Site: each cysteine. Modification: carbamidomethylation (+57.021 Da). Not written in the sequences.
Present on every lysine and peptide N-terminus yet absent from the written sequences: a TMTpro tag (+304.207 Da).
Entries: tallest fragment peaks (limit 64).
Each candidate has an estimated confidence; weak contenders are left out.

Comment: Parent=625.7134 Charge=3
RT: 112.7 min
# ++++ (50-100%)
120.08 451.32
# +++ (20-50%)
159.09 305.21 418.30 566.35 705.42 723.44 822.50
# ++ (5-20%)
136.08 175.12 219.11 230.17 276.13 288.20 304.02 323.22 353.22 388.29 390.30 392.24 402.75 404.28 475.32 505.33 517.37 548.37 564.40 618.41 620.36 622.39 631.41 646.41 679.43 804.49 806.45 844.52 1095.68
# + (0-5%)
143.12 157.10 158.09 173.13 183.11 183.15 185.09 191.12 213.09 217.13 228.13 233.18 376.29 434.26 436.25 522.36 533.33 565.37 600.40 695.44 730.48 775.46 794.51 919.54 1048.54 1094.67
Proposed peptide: LGFTVFAGVLDK [firm]
Mods: only the fixed ones; Theoretical neutral mass: 1874.1163 Da; Backbone bonds with an ion: 8 of 11; From protein: Estradiol 17-beta-dehydrogenase 2 (Hsd17b2, Q62730); Protein positions: 106-117; Observed mass: 1874.118 Da; Order taken from the database: F6-V9
Ions assigned: 120.08 immonium F | 451.32 y1 | 723.44 b4 | 418.30 b1 | 822.50 b5 | 566.35 y2 | 305.21 cleaved tag | 705.42 b4-H2O | 622.39 b3 | 475.32 b2 | 679.43 y3 | 804.49 b5-H2O | 390.30 a1 | 276.13 int FAG | 219.11 int FA | 228.13 int AGV | 794.51 a5 | 191.12 int FA-CO | 695.44 a4 | 157.10 int GV

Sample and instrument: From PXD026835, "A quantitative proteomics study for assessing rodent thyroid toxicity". Species sampled: Rattus norvegicus. The sample: strain: Wistar (RjHan:WI), male; material: liver; fraction: 1. Digestion of the proteins employed trypsin. Spectra from Q Exactive HF, fragmentation method HCD.